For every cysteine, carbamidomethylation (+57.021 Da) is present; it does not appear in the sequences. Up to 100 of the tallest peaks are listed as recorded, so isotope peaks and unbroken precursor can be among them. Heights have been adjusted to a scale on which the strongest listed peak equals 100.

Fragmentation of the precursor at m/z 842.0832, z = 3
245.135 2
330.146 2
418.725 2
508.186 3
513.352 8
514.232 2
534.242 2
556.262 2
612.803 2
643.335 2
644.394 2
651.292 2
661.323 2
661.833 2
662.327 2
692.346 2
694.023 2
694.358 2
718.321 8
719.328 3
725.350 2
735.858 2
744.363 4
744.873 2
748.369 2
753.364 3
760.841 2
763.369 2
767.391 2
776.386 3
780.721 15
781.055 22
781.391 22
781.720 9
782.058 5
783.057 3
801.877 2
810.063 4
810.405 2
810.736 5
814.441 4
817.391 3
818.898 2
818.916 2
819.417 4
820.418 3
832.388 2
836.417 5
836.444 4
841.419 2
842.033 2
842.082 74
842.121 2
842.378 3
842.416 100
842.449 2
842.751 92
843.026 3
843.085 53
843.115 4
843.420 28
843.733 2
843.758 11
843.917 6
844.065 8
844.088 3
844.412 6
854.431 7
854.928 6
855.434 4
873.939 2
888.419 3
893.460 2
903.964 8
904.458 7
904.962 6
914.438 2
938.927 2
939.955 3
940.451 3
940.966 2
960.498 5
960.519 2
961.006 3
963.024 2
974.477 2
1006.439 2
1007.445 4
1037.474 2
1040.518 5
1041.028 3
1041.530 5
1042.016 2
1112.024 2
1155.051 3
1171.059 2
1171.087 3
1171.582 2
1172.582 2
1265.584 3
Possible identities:
1) PSPYCIVAPDTVIHCEGDPIKR (99%)
Matched intensity: 71%; Neutral mass: 2523.228 Da; Specificity: one end was not made by the enzyme; Residues whose order the peaks leave open: P1-S2, P9-V12, E16-D18, P19-R22
Interpreted peaks: 508.186 (internal-SPYC), 513.352 (y4), 556.262 (y9++), 612.803 (y10++), 718.321 (b6), 719.328 (b6 isotope), 748.369 (y19+++), 780.721 (y20+++), 781.055 (y20+++ isotope), 781.391 (y20+++ 2nd isotope), 781.720 (y20+++ 3rd isotope), 814.441 (y7), 817.391 (b7), 818.916 (y14++), 836.417 (precursor-NH3+++), 842.082 (precursor+++), 842.416 (precursor+++ isotope), 842.751 (precursor+++ 2nd isotope), 843.085 (precursor+++ 3rd isotope), 854.431 (y15++), 854.928 (y15++ isotope), 855.434 (y15++ 2nd isotope), 888.419 (b8), 903.964 (y16++), 904.458 (y16++ isotope), 904.962 (y16++ 2nd isotope), 960.498 (y17++), 961.006 (y17++ isotope), 974.477 (y8), 1006.439 (b18++), 1040.518 (y18++), 1041.028 (y18++ isotope), 1041.530 (y18++ 2nd isotope)

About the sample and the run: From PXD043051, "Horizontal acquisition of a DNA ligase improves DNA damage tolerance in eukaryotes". The sample is from Adineta vaga. Experimental condition: material: whole animal soluble protein extract. The sample was digested using trypsin. The measurements were made on timsTOF Pro.